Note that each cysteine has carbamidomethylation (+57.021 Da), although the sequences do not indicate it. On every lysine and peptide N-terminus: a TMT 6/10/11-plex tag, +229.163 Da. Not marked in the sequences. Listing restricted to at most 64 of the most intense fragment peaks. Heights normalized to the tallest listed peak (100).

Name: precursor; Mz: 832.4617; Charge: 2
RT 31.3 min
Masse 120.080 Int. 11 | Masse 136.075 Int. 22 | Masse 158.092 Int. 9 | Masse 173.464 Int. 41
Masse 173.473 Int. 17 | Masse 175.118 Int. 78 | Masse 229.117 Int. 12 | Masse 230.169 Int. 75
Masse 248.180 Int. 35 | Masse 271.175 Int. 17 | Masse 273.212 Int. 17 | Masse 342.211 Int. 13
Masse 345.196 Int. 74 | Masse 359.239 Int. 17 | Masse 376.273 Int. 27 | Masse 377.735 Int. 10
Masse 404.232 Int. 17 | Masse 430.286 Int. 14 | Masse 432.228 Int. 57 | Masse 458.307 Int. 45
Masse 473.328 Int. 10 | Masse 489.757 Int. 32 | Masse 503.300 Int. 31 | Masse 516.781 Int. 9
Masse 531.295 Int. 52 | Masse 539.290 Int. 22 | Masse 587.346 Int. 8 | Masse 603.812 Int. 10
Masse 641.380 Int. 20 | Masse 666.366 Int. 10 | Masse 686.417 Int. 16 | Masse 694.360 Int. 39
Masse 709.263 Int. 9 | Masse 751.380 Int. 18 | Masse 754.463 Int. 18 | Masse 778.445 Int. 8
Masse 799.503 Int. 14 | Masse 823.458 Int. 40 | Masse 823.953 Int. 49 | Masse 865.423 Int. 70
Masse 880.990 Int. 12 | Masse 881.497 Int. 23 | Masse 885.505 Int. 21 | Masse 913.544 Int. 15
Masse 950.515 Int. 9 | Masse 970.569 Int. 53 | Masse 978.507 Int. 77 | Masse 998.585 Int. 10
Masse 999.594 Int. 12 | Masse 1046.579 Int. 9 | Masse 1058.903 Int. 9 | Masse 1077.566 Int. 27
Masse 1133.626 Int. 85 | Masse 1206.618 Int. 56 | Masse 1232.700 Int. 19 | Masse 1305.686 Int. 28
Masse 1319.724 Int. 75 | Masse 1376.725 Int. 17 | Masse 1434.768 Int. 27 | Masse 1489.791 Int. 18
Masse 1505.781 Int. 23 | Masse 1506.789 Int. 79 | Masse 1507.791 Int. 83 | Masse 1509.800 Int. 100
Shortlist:
1. DSVYGNLVEVALR [very strong, 99%]
Monoisotopic mass: 1662.9144 Da | Share of listed intensity explained: 63% | Backbone bonds with an ion: 12 of 12 | Protein: Putative ubiquitin binding protein (CTHT_0004050, G0RZS8) | Organism: Chaetomium thermophilum | Precursor neutral mass: 1662.909 Da | Order not fixed by the main ion series: none
What each peak is:
136.075 → Y immonium
158.092 → y1-NH3
175.118 → y1
229.117 → internal VE
230.169 → intact tag
271.175 → y2-NH3
342.211 → y3-NH3
345.196 → b1
359.239 → y3
404.232 → a2
432.228 → b2
458.307 → y4
503.300 → a3
531.295 → b3
587.346 → y5
666.366 → a4
686.417 → y6
694.360 → b4
751.380 → b5
799.503 → y7
823.458 → parent-H2O++
823.953 → parent-NH3++
865.423 → b6
913.544 → y8
950.515 → a7
970.569 → y9
978.507 → b7
1077.566 → b8
1133.626 → y10
1206.618 → b9
1232.700 → y11
1305.686 → b10
1319.724 → y12
1376.725 → b11

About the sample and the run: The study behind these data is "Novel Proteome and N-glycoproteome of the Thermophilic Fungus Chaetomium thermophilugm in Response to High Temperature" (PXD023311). The sample material stems from Thermochaetoides thermophila. Recorded for this sample: strain: CGMCC 3.17990; material: mycelium; medium: CCM medium; time: 3 days growth; temperature: 30, 50 and 55 °C mixed in one TMT set; fraction: 5. The enzyme used for digestion was trypsin. The spectra come from Q Exactive Plus, and fragmentation was by HCD.